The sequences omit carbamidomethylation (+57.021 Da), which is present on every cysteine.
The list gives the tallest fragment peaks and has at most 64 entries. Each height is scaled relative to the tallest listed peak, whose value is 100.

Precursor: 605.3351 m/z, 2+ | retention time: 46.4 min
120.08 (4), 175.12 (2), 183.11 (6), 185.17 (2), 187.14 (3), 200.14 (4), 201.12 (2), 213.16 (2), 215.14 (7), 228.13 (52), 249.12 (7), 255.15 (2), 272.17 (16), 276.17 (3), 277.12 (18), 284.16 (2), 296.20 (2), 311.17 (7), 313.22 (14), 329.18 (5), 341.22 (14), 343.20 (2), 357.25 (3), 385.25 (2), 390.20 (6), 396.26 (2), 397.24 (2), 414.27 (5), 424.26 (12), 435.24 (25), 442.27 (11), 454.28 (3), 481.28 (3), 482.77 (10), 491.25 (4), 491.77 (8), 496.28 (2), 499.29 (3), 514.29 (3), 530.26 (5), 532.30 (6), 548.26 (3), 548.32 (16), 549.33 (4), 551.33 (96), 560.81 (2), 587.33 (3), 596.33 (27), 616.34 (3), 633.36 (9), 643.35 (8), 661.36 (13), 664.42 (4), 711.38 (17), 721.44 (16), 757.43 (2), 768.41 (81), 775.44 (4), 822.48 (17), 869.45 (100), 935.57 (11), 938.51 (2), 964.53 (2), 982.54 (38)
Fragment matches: 175.12 y1+ +R, 272.17 y2+ +P, 435.24 y3+ +Y, 548.32 y4+ +I, 711.38 y5+ +Y, 768.41 y6+ +G, 869.45 y7+ +T, 982.54 y8+ +L, 491.77 y8++, 228.13 b3+ +AGV, 341.22 b4+ +L, 442.27 b5+ +T, 499.29 b6+ +G, 775.44 b8+ +YI, 938.51 b9+ +Y, 255.15 y2-NH3+, 964.53 y8-H2O+, 482.77 y8-H2O++, 532.30 y9-H2O++, 560.81 y10-H2O++, 424.26 b5-H2O+, 481.28 b6-H2O+, 757.43 b8-H2O+, 200.14 a3+, 313.22 a4+, 414.27 a5+, 596.33 precursor-H2O++, 185.17 int VL-CO, 187.14 int LT-CO, 213.16 int VL, 215.14 int LT
Peptide: AGVLTGYIYPR
Match probability: 0.99
Other contenders: -
Elemental formula: C57H88N14O15
Mass error: +0.2 ppm
Protein: Torsin-1A (TOR1A, O14656)
Species: Homo sapiens
Precursor neutral mass: 1208.656 Da

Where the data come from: This sample is of Homo sapiens origin. Ion dissociation was performed by HCD.